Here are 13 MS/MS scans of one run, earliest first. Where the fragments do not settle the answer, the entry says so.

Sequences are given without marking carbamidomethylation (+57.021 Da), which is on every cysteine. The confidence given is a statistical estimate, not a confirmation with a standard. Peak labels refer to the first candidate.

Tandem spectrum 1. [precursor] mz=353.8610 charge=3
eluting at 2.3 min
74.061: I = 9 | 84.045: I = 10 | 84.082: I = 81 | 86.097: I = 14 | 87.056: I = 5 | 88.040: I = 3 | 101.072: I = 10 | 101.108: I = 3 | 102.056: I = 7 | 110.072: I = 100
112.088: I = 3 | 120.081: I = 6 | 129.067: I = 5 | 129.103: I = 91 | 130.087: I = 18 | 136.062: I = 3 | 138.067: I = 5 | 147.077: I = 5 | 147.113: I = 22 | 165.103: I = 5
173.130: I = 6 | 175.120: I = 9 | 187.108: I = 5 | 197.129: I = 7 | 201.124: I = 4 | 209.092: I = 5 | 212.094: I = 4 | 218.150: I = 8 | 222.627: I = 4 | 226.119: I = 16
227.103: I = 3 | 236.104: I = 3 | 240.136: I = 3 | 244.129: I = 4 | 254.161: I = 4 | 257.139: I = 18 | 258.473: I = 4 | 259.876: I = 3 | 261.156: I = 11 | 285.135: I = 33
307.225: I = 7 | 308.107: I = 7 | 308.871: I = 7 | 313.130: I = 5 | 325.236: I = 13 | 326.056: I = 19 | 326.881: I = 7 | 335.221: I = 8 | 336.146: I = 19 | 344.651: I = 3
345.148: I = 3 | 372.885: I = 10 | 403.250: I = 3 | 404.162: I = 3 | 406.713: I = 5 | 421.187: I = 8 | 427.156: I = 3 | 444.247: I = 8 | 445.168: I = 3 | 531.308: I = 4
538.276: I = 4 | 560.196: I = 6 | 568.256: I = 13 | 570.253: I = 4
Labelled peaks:
m/z 147.11: y(1) +K
m/z 74.06: y(1)^2+
m/z 218.15: y(2) +A
m/z 444.25: y(4) +PE
m/z 222.63: y(4)^2+
m/z 129.10: y(1)-H2O
m/z 130.09: y(1)-NH3
m/z 201.12: y(2)-NH3
m/z 406.71: y(7)-H2O^2+
m/z 84.05: imm E-H2O
m/z 84.08: imm K-NH3
m/z 101.11: imm K
m/z 102.06: imm E
Best candidate: TKEEKPEAK
Est. probability: 90%
Other possibilities: none found
Precursor error: +0.4 ppm
Bonds covered: 3 of 8
Source protein: Histone deacetylase 1 (HDAC1, Q13547)
Location: 465-473

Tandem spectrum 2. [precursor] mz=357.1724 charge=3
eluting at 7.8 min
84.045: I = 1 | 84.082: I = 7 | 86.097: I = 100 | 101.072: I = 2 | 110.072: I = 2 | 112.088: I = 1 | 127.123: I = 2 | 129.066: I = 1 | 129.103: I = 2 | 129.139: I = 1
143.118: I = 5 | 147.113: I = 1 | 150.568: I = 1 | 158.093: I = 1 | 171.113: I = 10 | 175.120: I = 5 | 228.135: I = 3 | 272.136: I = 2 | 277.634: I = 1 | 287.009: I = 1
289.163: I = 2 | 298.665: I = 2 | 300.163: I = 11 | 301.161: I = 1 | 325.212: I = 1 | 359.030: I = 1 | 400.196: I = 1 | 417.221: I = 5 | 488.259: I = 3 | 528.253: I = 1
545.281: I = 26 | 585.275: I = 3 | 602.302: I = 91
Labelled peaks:
m/z 175.12: y(1) +R
m/z 158.09: y(1)-NH3
m/z 84.05: imm E-H2O
m/z 101.07: imm Q
m/z 110.07: imm H
m/z 112.09: imm R-NH3
Best candidate: TGSHSEPQAR
Est. probability: 60%
Other possibilities: none found

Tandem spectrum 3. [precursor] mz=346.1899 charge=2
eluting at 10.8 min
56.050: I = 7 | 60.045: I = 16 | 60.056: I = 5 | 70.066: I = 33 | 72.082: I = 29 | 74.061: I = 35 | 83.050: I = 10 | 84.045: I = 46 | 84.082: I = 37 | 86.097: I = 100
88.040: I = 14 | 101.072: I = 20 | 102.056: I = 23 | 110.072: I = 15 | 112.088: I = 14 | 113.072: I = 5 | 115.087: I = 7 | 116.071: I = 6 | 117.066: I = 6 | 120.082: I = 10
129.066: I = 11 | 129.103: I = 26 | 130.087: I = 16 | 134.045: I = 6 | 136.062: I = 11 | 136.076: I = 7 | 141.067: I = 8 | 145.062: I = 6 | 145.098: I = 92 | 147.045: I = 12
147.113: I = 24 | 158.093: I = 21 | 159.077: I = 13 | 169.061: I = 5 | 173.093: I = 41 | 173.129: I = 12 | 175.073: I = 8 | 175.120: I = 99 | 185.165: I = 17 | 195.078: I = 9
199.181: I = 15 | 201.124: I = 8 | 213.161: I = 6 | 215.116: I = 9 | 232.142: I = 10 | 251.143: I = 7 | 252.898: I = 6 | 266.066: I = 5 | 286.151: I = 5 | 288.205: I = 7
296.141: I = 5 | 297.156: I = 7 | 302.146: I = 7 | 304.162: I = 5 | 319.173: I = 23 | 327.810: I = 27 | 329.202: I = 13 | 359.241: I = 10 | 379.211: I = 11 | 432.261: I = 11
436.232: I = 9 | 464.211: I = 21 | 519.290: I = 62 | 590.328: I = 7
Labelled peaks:
m/z 175.12: y(1) +R
m/z 232.14: y(2) +G
m/z 319.17: y(3) +S
m/z 432.26: y(4) +L
m/z 519.29: y(5) +S
m/z 590.33: y(6) +A
m/z 173.09: b(2) +TA
m/z 158.09: y(1)-NH3
m/z 215.12: y(2)-NH3
m/z 302.15: y(3)-NH3
m/z 251.14: y(5)-H2O^2+
m/z 74.06: a(1)
m/z 145.10: a(2)
m/z 117.07: internal SG-CO
m/z 141.07: internal AS-H2O
m/z 145.06: internal SG
m/z 159.08: internal AS
m/z 173.13: internal SL-CO
m/z 201.12: internal SL
m/z 60.05: imm S
m/z 86.10: imm L/I
m/z 112.09: imm R-NH3
Best candidate: TASLSGR
Est. probability: 99%
Other possibilities: none found
Precursor error: -1.2 ppm
Bonds covered: 6 of 6
Source protein: Ethylmalonyl-CoA decarboxylase (ECHDC1, Q9NTX5)
Location: 14-20

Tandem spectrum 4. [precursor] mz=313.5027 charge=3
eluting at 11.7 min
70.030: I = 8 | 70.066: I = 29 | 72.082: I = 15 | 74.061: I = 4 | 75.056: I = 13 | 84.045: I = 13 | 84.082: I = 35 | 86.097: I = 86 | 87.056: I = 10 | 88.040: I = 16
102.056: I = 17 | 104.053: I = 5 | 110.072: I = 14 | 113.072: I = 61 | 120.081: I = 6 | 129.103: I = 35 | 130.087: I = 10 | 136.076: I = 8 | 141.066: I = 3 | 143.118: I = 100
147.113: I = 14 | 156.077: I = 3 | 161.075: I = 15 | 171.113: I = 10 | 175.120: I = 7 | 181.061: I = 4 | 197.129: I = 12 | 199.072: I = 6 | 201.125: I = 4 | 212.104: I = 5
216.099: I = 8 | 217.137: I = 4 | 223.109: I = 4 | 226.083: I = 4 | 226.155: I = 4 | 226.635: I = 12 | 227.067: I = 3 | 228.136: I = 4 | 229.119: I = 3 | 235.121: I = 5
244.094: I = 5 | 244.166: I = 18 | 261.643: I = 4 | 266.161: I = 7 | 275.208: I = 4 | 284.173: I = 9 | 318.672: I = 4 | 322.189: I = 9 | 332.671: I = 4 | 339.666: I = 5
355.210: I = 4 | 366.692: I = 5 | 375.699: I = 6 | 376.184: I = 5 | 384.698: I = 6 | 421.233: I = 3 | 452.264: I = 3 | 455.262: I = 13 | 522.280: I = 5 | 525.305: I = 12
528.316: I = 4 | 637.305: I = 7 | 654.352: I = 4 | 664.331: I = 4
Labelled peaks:
m/z 147.11: y(1) +K
m/z 74.06: y(1)^2+
m/z 275.21: y(2) +K
m/z 525.31: y(4) +SY
m/z 654.35: y(5) +E
m/z 384.70: y(6)^2+ +N
m/z 171.11: b(2) +GI
m/z 129.10: y(1)-H2O
m/z 130.09: y(1)-NH3
m/z 318.67: y(5)-H2O^2+
m/z 375.70: y(6)-H2O^2+
m/z 376.18: y(6)-NH3^2+
m/z 143.12: a(2)
m/z 84.05: imm E-H2O
m/z 84.08: imm K-NH3
m/z 86.10: imm L/I
m/z 87.06: imm N
m/z 102.06: imm E
m/z 136.08: imm Y
Best candidate: GINESYKK
Est. probability: 95%
Other possibilities: none found
Precursor error: -0.7 ppm
Bonds covered: 5 of 7
Source protein: Palmitoyl-protein thioesterase 1 (PPT1, P50897)
Location: 210-217

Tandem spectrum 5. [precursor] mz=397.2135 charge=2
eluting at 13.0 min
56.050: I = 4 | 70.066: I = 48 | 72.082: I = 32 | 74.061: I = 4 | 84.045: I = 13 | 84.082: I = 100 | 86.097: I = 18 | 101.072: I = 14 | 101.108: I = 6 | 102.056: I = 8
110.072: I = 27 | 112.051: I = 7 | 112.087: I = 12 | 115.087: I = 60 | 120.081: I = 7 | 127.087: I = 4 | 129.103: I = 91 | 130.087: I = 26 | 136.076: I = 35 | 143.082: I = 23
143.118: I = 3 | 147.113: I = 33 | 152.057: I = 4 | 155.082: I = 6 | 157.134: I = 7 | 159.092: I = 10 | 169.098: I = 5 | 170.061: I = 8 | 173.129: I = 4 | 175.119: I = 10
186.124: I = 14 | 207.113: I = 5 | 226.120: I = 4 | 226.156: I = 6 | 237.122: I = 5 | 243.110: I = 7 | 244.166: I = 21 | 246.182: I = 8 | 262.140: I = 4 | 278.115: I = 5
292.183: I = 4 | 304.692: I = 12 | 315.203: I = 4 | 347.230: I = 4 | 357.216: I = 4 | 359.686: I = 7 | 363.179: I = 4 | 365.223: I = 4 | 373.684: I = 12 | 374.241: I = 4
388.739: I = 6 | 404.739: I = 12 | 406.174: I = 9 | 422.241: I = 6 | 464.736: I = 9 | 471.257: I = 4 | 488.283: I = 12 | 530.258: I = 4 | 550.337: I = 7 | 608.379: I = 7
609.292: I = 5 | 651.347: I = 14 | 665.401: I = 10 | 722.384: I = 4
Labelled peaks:
m/z 147.11: y(1) +K
m/z 246.18: y(2) +V
m/z 374.24: y(3) +Q
m/z 488.28: y(4) +N
m/z 651.35: y(5) +Y
m/z 722.38: y(6) +A
m/z 143.08: b(2) +AA
m/z 129.10: y(1)-H2O
m/z 130.09: y(1)-NH3
m/z 357.22: y(3)-NH3
m/z 471.26: y(4)-NH3
m/z 115.09: a(2)
m/z 406.17: internal YNQ
m/z 72.08: imm V
m/z 84.05: imm Q-NH3
m/z 84.08: imm K-NH3
m/z 101.07: imm Q
m/z 101.11: imm K
m/z 136.08: imm Y
Best candidate: AAYNQVK
Est. probability: 99%
Other possibilities: none found
Precursor error: -0.7 ppm
Bonds covered: 6 of 6
Source protein: Cytochrome b-c1 complex subunit 2, mitochondrial (UQCRC2, P22695)
Location: 353-359

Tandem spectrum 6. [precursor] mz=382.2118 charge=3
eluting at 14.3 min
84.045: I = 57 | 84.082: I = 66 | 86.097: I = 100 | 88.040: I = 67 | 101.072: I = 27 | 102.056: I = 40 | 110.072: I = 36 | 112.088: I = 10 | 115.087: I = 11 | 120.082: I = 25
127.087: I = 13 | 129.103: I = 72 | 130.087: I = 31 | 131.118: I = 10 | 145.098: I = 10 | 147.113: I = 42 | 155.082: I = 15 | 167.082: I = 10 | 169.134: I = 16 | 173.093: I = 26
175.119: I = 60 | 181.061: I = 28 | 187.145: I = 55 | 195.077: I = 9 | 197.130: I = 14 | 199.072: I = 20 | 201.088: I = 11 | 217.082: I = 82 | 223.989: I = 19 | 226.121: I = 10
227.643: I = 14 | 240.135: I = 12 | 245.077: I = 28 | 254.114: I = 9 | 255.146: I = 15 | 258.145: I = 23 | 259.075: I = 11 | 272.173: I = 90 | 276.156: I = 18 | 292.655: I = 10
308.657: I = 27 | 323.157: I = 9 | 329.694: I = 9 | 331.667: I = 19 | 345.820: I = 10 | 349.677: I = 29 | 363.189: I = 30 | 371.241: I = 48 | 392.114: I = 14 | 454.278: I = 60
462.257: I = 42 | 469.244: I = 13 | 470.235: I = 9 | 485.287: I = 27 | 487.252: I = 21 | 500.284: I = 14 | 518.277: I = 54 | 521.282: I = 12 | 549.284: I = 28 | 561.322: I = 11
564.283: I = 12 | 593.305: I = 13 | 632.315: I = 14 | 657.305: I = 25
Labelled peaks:
m/z 147.11: y(1) +K
m/z 276.16: y(2) +E
m/z 363.19: y(3) +S
m/z 462.26: y(4) +V
m/z 561.32: y(5) +V
m/z 329.69: y(6)^2+ +P
m/z 487.25: b(5)
m/z 292.66: b(6)^2+ +P
m/z 129.10: y(1)-H2O
m/z 130.09: y(1)-NH3
m/z 258.15: y(2)-H2O
m/z 173.09: y(3)-H2O^2+
m/z 469.24: b(5)-H2O
m/z 84.05: imm E-H2O
m/z 84.08: imm K-NH3
m/z 102.06: imm E
Best candidate: SKPSSPVVSEK
Est. probability: 99%
Other possibilities: none found
Precursor error: +0.0 ppm
Bonds covered: 6 of 10
Source protein: SAM and SH3 domain-containing protein 3 (SASH3, O75995)
Location: 34-44

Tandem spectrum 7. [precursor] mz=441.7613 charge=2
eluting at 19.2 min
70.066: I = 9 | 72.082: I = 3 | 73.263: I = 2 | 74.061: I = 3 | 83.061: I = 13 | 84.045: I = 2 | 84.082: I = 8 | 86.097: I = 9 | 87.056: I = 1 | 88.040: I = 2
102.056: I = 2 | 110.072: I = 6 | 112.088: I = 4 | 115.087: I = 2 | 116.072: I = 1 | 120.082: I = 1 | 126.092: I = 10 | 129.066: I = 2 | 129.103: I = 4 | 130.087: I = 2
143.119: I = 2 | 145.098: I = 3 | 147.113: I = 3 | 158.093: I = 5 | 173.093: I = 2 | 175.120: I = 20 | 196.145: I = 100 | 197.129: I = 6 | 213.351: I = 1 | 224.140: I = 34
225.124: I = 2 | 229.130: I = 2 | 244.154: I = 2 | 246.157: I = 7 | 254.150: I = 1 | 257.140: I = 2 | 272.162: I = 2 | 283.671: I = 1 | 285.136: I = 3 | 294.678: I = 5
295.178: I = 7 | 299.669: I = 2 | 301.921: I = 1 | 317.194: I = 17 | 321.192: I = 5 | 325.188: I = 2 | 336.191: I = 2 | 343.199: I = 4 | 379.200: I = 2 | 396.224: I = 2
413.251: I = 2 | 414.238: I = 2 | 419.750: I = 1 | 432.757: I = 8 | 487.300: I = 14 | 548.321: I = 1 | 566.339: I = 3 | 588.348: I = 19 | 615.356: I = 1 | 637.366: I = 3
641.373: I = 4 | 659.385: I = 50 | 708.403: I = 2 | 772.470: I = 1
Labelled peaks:
m/z 175.12: y(1) +R
m/z 246.16: y(2) +A
m/z 317.19: y(3) +A
m/z 414.24: y(4) +P
m/z 641.37: y(6) +LN
m/z 321.19: y(6)^2+
m/z 566.34: b(5)
m/z 637.37: b(6) +A
m/z 708.40: b(7) +A
m/z 158.09: y(1)-NH3
m/z 229.13: y(2)-NH3
m/z 224.14: b(2)-H2O
m/z 225.12: b(2)-NH3
m/z 548.32: b(5)-H2O
m/z 432.76: prec-H2O^2+
m/z 325.19: internal LNP
m/z 396.22: internal LNPA
m/z 70.07: imm P
m/z 84.05: imm Q-NH3
m/z 86.10: imm L/I
m/z 87.06: imm N
m/z 112.09: imm R-NH3
Best candidate: LQLNPAAR
Est. probability: 55%
Other possibilities: QLLNPAAR 10%; GLGPLAGAAR 5%

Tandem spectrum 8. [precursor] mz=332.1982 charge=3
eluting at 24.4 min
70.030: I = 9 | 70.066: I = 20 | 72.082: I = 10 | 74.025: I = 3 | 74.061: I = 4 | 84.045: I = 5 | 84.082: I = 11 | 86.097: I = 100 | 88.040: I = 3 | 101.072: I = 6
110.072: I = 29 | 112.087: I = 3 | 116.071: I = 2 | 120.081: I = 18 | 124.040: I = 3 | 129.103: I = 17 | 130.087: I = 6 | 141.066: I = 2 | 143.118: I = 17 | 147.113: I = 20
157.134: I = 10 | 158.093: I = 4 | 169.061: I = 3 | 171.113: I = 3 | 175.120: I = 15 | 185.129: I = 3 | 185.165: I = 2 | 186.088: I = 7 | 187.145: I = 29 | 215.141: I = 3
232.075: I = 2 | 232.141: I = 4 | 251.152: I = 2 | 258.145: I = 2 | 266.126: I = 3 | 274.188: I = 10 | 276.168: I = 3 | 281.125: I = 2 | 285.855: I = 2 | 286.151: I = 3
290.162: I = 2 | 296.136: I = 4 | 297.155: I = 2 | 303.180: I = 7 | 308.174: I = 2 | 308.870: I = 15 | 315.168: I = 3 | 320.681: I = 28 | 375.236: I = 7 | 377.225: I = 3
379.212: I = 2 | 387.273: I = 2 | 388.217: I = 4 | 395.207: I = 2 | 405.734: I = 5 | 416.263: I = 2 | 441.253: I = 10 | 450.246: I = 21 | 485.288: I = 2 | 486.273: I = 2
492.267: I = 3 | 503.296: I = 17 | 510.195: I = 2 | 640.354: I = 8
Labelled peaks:
m/z 175.12: y(1) +R
m/z 276.17: y(2) +T
m/z 375.24: y(3) +V
m/z 503.30: y(4) +Q
m/z 640.35: y(5) +H
m/z 320.68: y(5)^2+
m/z 377.23: y(6)^2+ +L
m/z 405.73: y(7)^2+ +G
m/z 441.25: y(8)^2+ +A
m/z 185.13: b(2) +LA
m/z 158.09: y(1)-NH3
m/z 485.29: y(4)-H2O
m/z 486.27: y(4)-NH3
m/z 157.13: a(2)
m/z 143.12: internal GL-CO
m/z 171.11: internal GL
m/z 251.15: internal LH
m/z 266.13: internal HQ
m/z 308.17: internal GLH
m/z 379.21: internal LHQ
m/z 72.08: imm V
m/z 74.06: imm T
m/z 84.05: imm Q-NH3
m/z 86.10: imm L/I
m/z 101.07: imm Q
m/z 110.07: imm H
m/z 112.09: imm R-NH3
Best candidate: LAGLHQVTR
Est. probability: 99%
Other possibilities: none found
Precursor error: +0.8 ppm
Bonds covered: 8 of 8
Source protein: Ribonuclease P protein subunit p25 (RPP25, Q9BUL9)
Location: 88-96

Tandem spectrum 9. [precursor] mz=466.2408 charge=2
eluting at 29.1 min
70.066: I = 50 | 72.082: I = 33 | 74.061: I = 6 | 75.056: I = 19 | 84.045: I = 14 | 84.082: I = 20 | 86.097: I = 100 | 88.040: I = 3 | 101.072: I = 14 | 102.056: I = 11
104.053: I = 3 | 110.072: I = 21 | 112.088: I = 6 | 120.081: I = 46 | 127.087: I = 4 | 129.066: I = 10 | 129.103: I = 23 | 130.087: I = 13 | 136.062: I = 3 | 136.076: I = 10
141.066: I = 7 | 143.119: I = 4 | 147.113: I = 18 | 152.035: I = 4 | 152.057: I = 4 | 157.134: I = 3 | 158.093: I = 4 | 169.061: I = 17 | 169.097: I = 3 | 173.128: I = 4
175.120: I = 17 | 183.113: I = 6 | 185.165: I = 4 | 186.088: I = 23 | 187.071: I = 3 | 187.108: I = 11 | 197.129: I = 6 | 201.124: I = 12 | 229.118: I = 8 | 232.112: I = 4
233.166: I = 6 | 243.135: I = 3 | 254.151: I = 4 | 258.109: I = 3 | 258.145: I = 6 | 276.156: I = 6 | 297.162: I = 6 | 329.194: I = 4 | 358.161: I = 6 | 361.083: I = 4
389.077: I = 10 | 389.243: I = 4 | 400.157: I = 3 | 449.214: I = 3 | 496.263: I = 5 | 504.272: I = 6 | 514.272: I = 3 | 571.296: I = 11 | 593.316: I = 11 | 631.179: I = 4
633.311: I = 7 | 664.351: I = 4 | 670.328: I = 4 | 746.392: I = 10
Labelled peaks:
m/z 147.11: y(1) +K
m/z 276.16: y(2) +E
m/z 389.24: y(3) +L
m/z 504.27: y(4) +D
m/z 633.31: y(5) +E
m/z 746.39: y(6) +L
m/z 186.09: b(2) +GQ
m/z 129.10: y(1)-H2O
m/z 130.09: y(1)-NH3
m/z 258.15: y(2)-H2O
m/z 169.06: b(2)-NH3
m/z 158.09: a(2)
m/z 358.16: internal LED
m/z 84.05: imm E-H2O
m/z 84.08: imm K-NH3
m/z 86.10: imm L/I
m/z 88.04: imm D
m/z 101.07: imm Q
m/z 102.06: imm E
Best candidate: GQLEDLEK
Est. probability: 99%
Other possibilities: none found
Precursor error: +1.3 ppm
Bonds covered: 6 of 7
Source protein: Girdin (CCDC88A, Q3V6T2)
Location: 1210-1217

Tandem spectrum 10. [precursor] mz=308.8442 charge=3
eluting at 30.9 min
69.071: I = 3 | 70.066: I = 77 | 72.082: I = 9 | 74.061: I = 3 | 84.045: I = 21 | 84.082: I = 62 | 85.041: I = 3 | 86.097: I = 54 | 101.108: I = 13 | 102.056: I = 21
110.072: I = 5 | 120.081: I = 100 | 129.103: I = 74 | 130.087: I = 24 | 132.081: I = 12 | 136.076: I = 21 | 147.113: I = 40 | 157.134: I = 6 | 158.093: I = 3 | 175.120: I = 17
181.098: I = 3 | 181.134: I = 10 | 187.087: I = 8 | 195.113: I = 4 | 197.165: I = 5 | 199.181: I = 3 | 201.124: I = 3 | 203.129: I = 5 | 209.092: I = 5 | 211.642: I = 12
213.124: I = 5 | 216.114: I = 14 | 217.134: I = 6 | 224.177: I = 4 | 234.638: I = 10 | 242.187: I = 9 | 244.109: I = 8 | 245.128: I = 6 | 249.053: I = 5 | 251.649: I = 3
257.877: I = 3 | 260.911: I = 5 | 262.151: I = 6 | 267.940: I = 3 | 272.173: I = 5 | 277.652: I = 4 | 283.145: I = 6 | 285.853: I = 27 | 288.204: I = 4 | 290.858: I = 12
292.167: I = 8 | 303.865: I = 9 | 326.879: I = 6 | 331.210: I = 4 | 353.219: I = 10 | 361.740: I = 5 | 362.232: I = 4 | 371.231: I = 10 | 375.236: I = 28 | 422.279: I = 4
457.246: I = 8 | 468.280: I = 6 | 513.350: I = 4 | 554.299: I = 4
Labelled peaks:
m/z 147.11: y(1) +K
m/z 74.06: y(1)^2+
m/z 457.25: y(3) +FY
m/z 554.30: y(4) +P
m/z 277.65: y(4)^2+
m/z 242.19: b(2) +KI
m/z 371.23: b(3) +E
m/z 468.28: b(4) +P
m/z 129.10: y(1)-H2O
m/z 130.09: y(1)-NH3
m/z 292.17: y(2)-H2O
m/z 224.18: b(2)-H2O
m/z 353.22: b(3)-H2O
m/z 101.11: a(1)
m/z 217.13: internal PF-CO
m/z 245.13: internal PF
m/z 70.07: imm P
m/z 84.05: imm E-H2O
m/z 84.08: imm K-NH3
m/z 86.10: imm L/I
m/z 102.06: imm E
m/z 120.08: imm F
m/z 136.08: imm Y
Best candidate: KIEPFYK
Est. probability: 80%
Other possibilities: none found

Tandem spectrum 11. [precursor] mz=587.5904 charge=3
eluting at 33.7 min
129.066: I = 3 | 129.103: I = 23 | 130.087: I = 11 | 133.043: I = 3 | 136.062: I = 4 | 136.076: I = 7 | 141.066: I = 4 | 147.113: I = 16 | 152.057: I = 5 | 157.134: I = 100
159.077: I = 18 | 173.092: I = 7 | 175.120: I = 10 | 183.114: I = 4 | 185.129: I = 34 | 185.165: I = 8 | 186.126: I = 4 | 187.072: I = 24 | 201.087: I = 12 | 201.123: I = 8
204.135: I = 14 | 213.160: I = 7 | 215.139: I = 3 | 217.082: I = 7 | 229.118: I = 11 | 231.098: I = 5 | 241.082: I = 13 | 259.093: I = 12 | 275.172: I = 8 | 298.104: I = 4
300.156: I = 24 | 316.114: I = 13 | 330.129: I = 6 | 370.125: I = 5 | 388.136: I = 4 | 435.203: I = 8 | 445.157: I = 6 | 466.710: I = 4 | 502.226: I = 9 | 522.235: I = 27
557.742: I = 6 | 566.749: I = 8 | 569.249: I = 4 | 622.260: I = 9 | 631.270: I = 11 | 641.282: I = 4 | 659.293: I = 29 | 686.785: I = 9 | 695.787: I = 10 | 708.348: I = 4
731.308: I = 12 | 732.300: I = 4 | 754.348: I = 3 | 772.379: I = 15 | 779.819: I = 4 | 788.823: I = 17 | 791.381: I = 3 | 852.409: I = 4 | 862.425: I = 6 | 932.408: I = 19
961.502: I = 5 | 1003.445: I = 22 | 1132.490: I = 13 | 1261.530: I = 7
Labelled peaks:
m/z 147.11: y(1) +K
m/z 204.14: y(2) +G
m/z 275.17: y(3) +A
m/z 435.20: y(4) +C
m/z 522.24: y(5) +S
m/z 659.29: y(6) +H
m/z 772.38: y(7) +L
m/z 932.41: y(8) +C
m/z 466.71: y(8)^2+
m/z 1003.45: y(9) +A
m/z 502.23: y(9)^2+
m/z 1132.49: y(10) +E
m/z 566.75: y(10)^2+
m/z 1261.53: y(11) +E
m/z 631.27: y(11)^2+
m/z 695.79: y(12)^2+ +E
m/z 731.31: y(13)^2+ +A
m/z 788.82: y(14)^2+ +D
m/z 185.13: b(2) +AL
m/z 300.16: b(3) +D
m/z 129.10: y(1)-H2O
m/z 130.09: y(1)-NH3
m/z 186.13: y(2)-H2O
m/z 641.28: y(6)-H2O
m/z 557.74: y(10)-H2O^2+
m/z 622.26: y(11)-H2O^2+
m/z 686.79: y(12)-H2O^2+
m/z 779.82: y(14)-H2O^2+
m/z 157.13: a(2)
m/z 129.07: internal AG
m/z 159.08: internal DA-CO
m/z 173.09: internal AE-CO
m/z 187.07: internal DA
m/z 201.09: internal AE
m/z 201.12: internal LD-CO
m/z 229.12: internal LD
m/z 231.10: internal EE-CO
m/z 241.08: internal EE-H2O
m/z 259.09: internal EE
m/z 298.10: internal DAE-H2O
m/z 316.11: internal DAE
m/z 330.13: internal AEE
m/z 370.13: internal EEE-H2O
m/z 388.14: internal EEE
m/z 445.16: internal DAEE
m/z 133.04: imm C(cam)
Best candidate: ALDAEEEACLHSCAGK
Est. probability: 99%
Other possibilities: none found
Precursor error: -0.7 ppm
Bonds covered: 14 of 15
Source protein: Mitochondrial import inner membrane translocase subunit Tim10 B (TIMM10B, Q9Y5J6)
Location: 40-55

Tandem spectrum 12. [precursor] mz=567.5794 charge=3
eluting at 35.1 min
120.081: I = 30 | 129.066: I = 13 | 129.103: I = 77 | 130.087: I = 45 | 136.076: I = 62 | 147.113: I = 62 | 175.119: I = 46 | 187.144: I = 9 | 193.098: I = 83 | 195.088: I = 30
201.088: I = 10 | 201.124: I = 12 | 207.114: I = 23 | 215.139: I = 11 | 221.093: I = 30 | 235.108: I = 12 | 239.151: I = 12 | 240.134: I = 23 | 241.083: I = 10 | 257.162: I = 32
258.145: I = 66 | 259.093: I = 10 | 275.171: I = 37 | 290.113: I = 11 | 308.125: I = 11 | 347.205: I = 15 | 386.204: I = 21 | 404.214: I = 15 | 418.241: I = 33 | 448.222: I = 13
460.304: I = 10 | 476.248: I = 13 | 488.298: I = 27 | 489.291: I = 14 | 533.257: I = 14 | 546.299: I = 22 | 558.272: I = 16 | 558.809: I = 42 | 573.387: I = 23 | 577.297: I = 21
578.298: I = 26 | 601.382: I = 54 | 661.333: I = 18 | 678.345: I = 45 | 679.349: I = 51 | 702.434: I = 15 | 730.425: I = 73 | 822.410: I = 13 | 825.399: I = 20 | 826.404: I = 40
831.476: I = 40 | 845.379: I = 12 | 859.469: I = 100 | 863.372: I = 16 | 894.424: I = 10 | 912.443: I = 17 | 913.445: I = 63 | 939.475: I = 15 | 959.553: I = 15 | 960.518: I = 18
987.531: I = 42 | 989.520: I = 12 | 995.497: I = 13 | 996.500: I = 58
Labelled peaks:
m/z 175.12: y(1) +R
m/z 347.21: y(3) +TA
m/z 418.24: y(4) +A
m/z 546.30: y(6) +GA
m/z 661.33: y(7) +D
m/z 845.38: y(9)-H2O
m/z 136.08: imm Y
Best candidate: GSEGCAYLSDDGAATAR
Est. probability: 90%
Other possibilities: none found
Precursor error: +3.3 ppm
Bonds covered: 5 of 16
Source protein: C-type lectin domain family 2 member B (CLEC2B, Q92478)
Location: 119-135
Probable co-eluting peptide: GYSFTTTAER (2+, m/z 566.76): b(2) 221.09, b(3) 308.13, y(4) 476.25, y(5) 577.30, y(6) 678.35, y(8) 912.44

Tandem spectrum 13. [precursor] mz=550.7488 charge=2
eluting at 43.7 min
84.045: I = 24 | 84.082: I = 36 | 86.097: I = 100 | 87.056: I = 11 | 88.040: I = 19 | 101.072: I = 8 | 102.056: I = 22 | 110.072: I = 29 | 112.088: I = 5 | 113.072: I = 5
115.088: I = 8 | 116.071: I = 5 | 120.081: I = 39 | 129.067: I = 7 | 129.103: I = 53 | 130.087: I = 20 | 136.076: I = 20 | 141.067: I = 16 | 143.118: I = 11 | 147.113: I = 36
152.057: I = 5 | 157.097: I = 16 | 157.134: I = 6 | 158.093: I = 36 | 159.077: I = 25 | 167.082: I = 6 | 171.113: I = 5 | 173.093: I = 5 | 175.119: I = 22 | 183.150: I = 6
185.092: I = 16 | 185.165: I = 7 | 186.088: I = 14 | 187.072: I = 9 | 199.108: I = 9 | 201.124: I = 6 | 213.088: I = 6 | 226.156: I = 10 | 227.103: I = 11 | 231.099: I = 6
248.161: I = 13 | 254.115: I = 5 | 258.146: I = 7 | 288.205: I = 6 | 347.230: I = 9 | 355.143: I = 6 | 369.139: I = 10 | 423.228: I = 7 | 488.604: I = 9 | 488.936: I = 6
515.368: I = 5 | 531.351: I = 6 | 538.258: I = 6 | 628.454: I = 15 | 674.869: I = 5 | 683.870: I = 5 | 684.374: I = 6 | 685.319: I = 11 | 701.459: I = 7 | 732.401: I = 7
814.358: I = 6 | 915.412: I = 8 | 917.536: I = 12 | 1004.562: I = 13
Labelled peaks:
m/z 147.11: y(1) +K
m/z 423.23: y(3) +FE
m/z 538.26: y(4) +D
m/z 685.32: y(5) +F
m/z 814.36: y(6) +E
m/z 915.41: y(7) +T
m/z 186.09: b(2) +NA
m/z 129.10: y(1)-H2O
m/z 130.09: y(1)-NH3
m/z 258.15: y(2)-H2O
m/z 87.06: a(1)
m/z 158.09: a(2)
m/z 84.05: imm E-H2O
m/z 84.08: imm K-NH3
m/z 88.04: imm D
m/z 102.06: imm E
m/z 120.08: imm F
Best candidate: NATEFDFEK
Est. probability: 99%
Other possibilities: none found
Precursor error: +0.8 ppm
Bonds covered: 6 of 8
Source protein: MORC family CW-type zinc finger protein 3 (MORC3, Q14149)
Location: 206-214

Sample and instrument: organism=Homo sapiens. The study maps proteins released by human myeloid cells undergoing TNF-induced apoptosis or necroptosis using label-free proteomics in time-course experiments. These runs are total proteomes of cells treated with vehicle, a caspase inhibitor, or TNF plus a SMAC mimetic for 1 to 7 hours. The sample: treatment: vehicle (DMSO); time: 7 h; method: label-free. For digestion, trypsin was used. The fragments were produced by HCD.